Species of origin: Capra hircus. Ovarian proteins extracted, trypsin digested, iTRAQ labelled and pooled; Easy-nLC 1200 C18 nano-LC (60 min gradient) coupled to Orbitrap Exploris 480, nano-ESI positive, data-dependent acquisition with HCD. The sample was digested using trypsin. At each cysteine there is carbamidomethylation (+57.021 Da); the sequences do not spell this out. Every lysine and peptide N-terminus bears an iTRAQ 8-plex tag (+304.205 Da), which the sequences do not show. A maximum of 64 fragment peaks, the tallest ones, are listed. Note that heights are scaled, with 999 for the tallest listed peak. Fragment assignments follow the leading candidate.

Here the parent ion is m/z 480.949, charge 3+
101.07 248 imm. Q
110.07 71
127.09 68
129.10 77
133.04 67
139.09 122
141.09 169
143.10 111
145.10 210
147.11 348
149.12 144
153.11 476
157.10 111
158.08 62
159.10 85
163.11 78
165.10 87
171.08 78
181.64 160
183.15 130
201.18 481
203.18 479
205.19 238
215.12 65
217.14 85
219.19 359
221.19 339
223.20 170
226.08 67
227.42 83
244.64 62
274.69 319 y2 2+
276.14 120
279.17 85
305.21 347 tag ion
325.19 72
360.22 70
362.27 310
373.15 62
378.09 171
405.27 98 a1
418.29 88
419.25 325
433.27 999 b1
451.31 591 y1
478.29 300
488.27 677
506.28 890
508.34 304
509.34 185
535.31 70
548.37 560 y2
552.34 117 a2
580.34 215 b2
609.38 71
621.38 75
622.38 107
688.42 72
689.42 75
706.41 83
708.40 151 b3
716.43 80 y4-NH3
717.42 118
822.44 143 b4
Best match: QFQNAPK (confidence 0.99)
Chemical formula: C51[13C]14H105N17[15N]2O17
Monoisotopic mass: 1439.8346 Da
Matched intensity: 29%
Backbone bonds with an ion: 6 of 6
Residues whose order the peaks leave open: none